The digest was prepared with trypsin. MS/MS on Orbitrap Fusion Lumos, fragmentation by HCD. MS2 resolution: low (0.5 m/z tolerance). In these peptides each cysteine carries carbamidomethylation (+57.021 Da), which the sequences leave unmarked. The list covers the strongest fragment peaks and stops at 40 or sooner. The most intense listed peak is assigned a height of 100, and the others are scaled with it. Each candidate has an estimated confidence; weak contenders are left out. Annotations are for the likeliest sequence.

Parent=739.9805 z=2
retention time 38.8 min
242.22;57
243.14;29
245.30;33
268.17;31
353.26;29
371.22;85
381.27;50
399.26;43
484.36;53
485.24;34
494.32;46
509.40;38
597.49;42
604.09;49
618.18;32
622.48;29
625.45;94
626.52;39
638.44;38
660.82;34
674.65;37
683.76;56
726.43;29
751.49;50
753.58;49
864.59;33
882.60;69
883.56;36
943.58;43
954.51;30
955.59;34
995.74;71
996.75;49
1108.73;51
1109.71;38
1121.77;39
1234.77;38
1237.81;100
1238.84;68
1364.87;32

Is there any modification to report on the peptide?
No reportable modification.

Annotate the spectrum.
245.30 [y2 +LL], 625.45 [y6], 753.58 [y7 +K], 882.60 [y8 +E], 995.74 [y9 +I], 1108.73 [y10 +L], 1237.81 [y11 +E], 683.76 [y12++ +K], 242.22 [b2 +LK], 371.22 [b3 +E], 484.36 [b4 +L], 597.49 [b5 +I], 726.43 [b6 +E], 1121.77 [b10], 1234.77 [b11 +L], 353.26 [b3-H2O], 674.65 [b12++ or y12-H2O++], 626.52 [y6 13C], 883.56 [y8 13C], 996.75 [y9 13C], 1109.71 [y10 13C], 1238.84 [y11 13C]

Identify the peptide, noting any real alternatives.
{"LKELIEKPGLLLL": "very high"}

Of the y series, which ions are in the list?
y2, y6, y7, y8, y9, y10, y11 and y12.

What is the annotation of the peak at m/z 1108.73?
Ion: y10. m/z: 1108.73. Corresponds to the last 10 residues (LIEKPGLLLL), charge 1+.

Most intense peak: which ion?
The peak at m/z 1237.81 belongs to y11, i.e. the last 11 residues (ELIEKPGLLLL), charge 1+.

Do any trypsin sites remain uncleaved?
Missed after K2; count 1.